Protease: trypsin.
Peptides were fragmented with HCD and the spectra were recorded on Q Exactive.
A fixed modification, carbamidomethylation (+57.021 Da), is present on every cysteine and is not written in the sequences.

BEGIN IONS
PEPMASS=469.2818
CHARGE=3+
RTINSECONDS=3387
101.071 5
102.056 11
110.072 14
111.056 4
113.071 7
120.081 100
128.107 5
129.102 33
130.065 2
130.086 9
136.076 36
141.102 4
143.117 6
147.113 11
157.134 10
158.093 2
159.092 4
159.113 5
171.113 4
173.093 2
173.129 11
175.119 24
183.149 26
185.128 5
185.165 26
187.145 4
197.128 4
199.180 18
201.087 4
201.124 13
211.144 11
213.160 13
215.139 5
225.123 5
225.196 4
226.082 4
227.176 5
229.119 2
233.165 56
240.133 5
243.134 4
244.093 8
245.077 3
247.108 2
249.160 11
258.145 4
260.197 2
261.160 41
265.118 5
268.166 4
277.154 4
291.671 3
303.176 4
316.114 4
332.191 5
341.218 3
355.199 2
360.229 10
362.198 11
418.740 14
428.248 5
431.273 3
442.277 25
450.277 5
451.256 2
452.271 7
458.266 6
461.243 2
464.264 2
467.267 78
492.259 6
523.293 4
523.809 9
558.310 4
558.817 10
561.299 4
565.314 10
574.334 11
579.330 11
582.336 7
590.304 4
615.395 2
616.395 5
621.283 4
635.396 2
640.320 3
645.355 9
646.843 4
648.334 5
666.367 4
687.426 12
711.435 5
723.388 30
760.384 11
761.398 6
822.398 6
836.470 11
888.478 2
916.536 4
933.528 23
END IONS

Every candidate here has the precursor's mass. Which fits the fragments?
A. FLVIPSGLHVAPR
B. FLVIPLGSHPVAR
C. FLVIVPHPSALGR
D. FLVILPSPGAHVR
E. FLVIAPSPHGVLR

Option B: FLVIPLGSHPVAR. Series b and y, matched ions: 10 for A, 12 for B, 7 for C, 8 for D and 6 for E.

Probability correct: 0.99
Fragment annotation: 175.12 -> y1, 442.28 -> y4, 666.37 -> y6, 723.39 -> y7, 362.20 -> y7²⁺, 836.47 -> y8, 418.74 -> y8²⁺, 933.53 -> y9, 467.27 -> y9²⁺, 523.81 -> y10²⁺, 261.16 -> b2, 360.23 -> b3, 158.09 -> y1-NH3, 458.27 -> y9-H2O²⁺, 233.17 -> a2, 143.12 -> int(LG-CO), 171.11 -> int(LG), 183.15 -> int(IP-CO), 185.17 -> int(LV-CO), 197.13 -> int(PV), 211.14 -> int(IP), 213.16 -> int(LV), 240.13 -> int(LGS-H2O), 258.15 -> int(LGS), 268.17 -> int(PLG), 355.20 -> int(PLGS), 492.26 -> int(PLGSH), 110.07 -> imm H, 120.08 -> imm F